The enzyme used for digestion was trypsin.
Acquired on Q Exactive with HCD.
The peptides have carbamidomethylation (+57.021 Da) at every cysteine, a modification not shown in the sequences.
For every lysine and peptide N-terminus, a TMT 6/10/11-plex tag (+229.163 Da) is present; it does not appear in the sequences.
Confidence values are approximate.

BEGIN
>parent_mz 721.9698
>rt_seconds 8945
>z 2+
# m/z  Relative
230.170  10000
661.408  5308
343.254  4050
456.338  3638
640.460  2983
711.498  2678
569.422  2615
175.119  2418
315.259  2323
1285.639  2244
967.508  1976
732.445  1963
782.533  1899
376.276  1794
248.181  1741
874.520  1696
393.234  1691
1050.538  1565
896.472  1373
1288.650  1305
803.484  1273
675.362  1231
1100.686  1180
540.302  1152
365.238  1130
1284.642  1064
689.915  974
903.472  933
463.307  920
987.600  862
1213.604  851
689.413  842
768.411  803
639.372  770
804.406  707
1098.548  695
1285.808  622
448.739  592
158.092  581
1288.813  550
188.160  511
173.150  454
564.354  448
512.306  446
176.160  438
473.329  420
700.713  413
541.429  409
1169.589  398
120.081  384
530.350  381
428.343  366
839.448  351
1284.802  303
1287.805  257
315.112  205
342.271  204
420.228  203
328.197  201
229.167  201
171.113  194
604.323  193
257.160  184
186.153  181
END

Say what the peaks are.
- 376.276: y1 +K
- 463.307: y2 +S
- 564.354: y3 +T
- 661.408: y4 +P
- 732.445: y5 +A
- 803.484: y6 +A
- 874.520: y7 +A
- 987.600: y8 +L
- 1100.686: y9 +L
- 343.254: b1 +I
- 456.338: b2 +L
- 569.422: b3 +L
- 640.460: b4 +A
- 711.498: b5 +A
- 782.533: b6 +A
- 315.259: a1
- 428.343: a2
- 541.429: a3
- 230.170: whole tag

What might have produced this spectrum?
* ILLAAAPTSK	0.99
Likely co-fragmented peptide: YFVEAGAMAVR/2 at m/z 721.89, with y1 175.119, b2 540.302, y6 604.323, b3 639.372, y7 675.362, b4 768.411, y8 804.406, b5 839.448, b6 896.472, y9 903.472, b7 967.508, y10 1050.538, b8 1098.548, b9 1169.589